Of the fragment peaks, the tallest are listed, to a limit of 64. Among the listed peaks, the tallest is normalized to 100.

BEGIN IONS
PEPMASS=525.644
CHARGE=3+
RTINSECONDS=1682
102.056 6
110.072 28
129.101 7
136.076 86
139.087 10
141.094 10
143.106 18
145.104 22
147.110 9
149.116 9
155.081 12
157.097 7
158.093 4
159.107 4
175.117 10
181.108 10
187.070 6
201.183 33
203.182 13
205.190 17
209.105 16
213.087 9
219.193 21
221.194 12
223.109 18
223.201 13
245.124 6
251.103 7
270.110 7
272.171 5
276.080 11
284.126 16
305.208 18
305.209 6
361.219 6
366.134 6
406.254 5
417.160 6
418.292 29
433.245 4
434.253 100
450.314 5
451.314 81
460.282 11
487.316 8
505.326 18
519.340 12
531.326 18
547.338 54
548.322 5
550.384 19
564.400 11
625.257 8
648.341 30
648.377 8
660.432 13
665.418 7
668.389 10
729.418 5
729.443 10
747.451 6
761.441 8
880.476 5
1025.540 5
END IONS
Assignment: (+304.21)-EIISYDVK(+304.21) [0.99]
Elemental formula: C58[13C]14H119N15[15N]2O21
Backbone bonds with an ion: 6 of 7
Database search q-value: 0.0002
Protein: N-acylneuraminate cytidylyltransferase (CMAS, A0ABI7YXC5)
Species: Felis catus
Observed mass: 1573.910 Da
Order not shown by the fragments: I3-S4
What each peak is: {"102.056": "immonium E", "136.076": "immonium Y", "251.103": "int. SY", "305.209": "whole tag", "406.254": "a1", "434.253": "b1", "451.314": "y1", "519.340": "a2", "547.338": "b2", "550.384": "y2", "648.377": "y3-NH3", "665.418": "y3", "729.443": "b4-H2O", "747.451": "b4", "1025.540": "b6"}

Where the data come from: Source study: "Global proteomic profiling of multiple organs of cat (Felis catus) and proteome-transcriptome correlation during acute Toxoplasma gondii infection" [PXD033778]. Organism(s): Felis catus. Sample conditions: time: 7 days post-infection. Protein cleavage by trypsin. The peptides were measured on TripleTOF 5600.